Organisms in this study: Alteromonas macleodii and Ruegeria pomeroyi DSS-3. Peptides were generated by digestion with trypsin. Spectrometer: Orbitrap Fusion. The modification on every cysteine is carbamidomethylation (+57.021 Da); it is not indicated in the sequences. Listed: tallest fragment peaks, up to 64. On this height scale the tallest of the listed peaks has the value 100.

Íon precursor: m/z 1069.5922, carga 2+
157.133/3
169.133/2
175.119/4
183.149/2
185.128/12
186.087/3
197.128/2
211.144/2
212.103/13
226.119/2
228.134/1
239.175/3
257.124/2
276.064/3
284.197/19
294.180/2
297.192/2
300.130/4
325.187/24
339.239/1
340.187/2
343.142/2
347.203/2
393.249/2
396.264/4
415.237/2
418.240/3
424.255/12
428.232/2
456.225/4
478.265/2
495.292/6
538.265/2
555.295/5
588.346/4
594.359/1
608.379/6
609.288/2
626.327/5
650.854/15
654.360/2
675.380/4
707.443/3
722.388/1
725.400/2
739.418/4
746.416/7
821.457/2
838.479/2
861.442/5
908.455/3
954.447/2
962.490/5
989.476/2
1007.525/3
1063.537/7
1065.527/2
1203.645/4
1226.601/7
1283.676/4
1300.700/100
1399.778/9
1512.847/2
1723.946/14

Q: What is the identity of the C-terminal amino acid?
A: That is arginine (R).

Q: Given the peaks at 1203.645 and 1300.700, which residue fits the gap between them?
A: The residue matching the gap of 97.055 is proline (P), residue mass 97.053.

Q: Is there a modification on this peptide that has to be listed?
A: Nope.

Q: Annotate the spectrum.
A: 1300.700 is y13, 325.187 is int. PNL, 284.197 is b3, 650.854 is y13(2+), 1723.946 is y17, 212.103 is int. PN, 424.255 is int. PNLV, 185.128 is b2, 1399.778 is y14, 626.327 is b6, 1283.676 is y13-NH3, 739.418 is b7, 1203.645 is y12, 175.119 is y1, 456.225 is int. MPNL, 157.133 is a2, 908.455 is y9, 1007.525 is y10, 838.479 is b8, 343.142 is int. MPN, 294.180 is int. VPP, 197.128 is int. VP, 257.124 is int. GAQ, 169.133 is int. VP-CO, 1512.847 is y15, 821.457 is b8-NH3, 415.237 is b4, 393.249 is int. VPPV, 228.134 is int. NL, 722.388 is b7-NH3

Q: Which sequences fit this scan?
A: AIVMPNLVPPVVTGAQAAAYR
Posterior probability: 99%
Next best: -

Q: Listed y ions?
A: y1, y9, y10, y12, y13, y14, y15 and y17.

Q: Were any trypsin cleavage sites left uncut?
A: None present.